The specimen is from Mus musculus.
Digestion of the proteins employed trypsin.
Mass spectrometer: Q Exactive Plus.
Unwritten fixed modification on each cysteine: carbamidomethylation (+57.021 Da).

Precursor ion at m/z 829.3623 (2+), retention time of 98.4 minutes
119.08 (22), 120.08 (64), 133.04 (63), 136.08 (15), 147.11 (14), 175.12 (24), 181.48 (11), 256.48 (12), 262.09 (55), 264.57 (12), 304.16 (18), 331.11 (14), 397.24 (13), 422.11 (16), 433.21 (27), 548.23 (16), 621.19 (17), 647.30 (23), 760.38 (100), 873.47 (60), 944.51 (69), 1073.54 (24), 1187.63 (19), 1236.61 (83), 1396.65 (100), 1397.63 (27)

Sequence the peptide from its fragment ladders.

Precursor m/z 829.3623, charge 2+, neutral mass 1656.710 Da.

The y ladder begins at 19.018 (water plus a proton) and is read from the C-terminus:
y1 175.12: +156.10 = R
y2 304.16: +129.04 = E
y3 433.21: +129.05 = E
y4 548.23: +115.02 = D
y5 647.30: +99.07 = V
y6 760.38: +113.08 = L/I
y7 873.47: +113.09 = L/I
y8 944.51: +71.04 = A
y9 1073.54: +129.03 = E
y10 1236.61: +163.07 = Y
y11 1396.65: +160.04 = C(+57.02)
Step from the final y ion to the whole peptide (MH+): 261.07 = a gap, perhaps C(+57.02) + T, or M(+15.99) + N

Start at 1.007 (a proton) and follow the b series from the N-terminus:
b2 262.09: +261.08 = a gap, perhaps C(+57.02) + T, or M(+15.99) + N
b3 422.11: +160.02 = C(+57.02)

The steps fix [261.08]CYEALLVDEER, where a mass stands for residues that they leave open. Any L could be I.

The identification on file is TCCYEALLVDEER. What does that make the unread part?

TC[Carbamidomethyl] accounts for the 261.08 gap (calc. 261.078).
The whole peptide comes to 1656.712 Da, against 1656.710 measured.

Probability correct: 0.99
Annotated peaks:
immonium C(cam): 133.04
immonium Y: 136.08
y_1: 175.12
b_2: 262.09
y_2: 304.16
b_3: 422.11
y_3: 433.21
y_4: 548.23
y_5: 647.30
y_6: 760.38
y_7: 873.47
y_8: 944.51
y_9: 1073.54
y_10: 1236.61
y_11: 1396.65